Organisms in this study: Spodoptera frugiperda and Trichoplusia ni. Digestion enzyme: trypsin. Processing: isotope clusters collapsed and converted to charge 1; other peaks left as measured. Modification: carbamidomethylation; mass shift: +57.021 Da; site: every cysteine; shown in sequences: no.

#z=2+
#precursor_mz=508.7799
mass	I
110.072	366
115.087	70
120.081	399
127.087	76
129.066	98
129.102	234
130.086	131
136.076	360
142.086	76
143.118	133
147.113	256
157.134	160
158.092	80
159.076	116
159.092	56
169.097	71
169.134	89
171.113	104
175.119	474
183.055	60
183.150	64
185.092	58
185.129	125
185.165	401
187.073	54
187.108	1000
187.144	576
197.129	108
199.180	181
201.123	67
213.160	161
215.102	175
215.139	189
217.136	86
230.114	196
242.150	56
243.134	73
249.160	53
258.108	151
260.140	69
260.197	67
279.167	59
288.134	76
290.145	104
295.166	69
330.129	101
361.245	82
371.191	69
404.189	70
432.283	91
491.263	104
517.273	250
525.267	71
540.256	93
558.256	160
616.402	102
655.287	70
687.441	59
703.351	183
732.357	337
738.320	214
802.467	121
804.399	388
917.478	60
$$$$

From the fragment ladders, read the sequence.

The precursor, m/z 508.7799 with charge state 2+, has neutral mass 1015.545 Da.

y ions, from the C-terminus, starting at water plus a proton (19.018):
y1 175.119: +156.101 = R
y2 290.145: +115.026 = D
y3 404.189: +114.044 = N
y4 517.273: +113.084 = L/I
y5 703.351: +186.078 = W
y6 804.399: +101.048 = T
y7 917.478: +113.079 = L/I
From the final y ion to the full peptide (MH+): 99.07 = V

Peptide: VLTWLNDR | calculated mass: 1015.545 Da. The mass differences alone cannot distinguish L from I.

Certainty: high, 99%
Peak annotations:
175.119,y_1
290.145,y_2
404.189,y_3
517.273,y_4
703.351,y_5
804.399,y_6
917.478,y_7
213.160,b_2
158.092,y_1-NH3
185.165,a_2
159.092,Imm-W